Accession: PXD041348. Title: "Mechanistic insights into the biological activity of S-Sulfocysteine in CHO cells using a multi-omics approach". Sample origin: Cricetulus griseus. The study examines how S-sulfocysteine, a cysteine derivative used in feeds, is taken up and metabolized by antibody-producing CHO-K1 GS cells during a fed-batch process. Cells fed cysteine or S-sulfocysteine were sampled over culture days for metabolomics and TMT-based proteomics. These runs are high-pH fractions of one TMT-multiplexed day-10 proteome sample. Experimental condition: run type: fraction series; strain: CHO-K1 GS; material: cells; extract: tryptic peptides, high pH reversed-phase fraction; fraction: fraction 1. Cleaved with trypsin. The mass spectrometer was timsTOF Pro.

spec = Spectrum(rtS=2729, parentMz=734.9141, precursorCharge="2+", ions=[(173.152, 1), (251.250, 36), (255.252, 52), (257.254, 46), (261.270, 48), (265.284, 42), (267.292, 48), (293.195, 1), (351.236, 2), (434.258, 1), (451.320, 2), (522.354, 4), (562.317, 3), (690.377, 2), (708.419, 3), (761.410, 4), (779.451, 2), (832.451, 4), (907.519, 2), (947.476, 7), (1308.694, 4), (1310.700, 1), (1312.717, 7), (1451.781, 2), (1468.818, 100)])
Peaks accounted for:
  434.26 b1
  451.32 y1
  522.35 y2
  562.32 b2
  690.38 b3
  708.42 y4
  761.41 b4
  779.45 y5
  832.45 b5
  907.52 y6
  947.48 b6
  1468.82 prec
Top candidate: [+304.2071]-EQQAADAK[+304.2071] [90%]
PTMs: a TMTpro tag on the N-terminus and a TMTpro tag on K8
Share of listed intensity explained: 32%
Backbone bonds with an ion: 7 of 7
Source protein: ADP-ribosylation factor GTPase-activating protein 2 (Arfgap2, A0A8C2QFT1)
Protein's organism: Cricetulus griseus
Order not fixed by the main ion series: none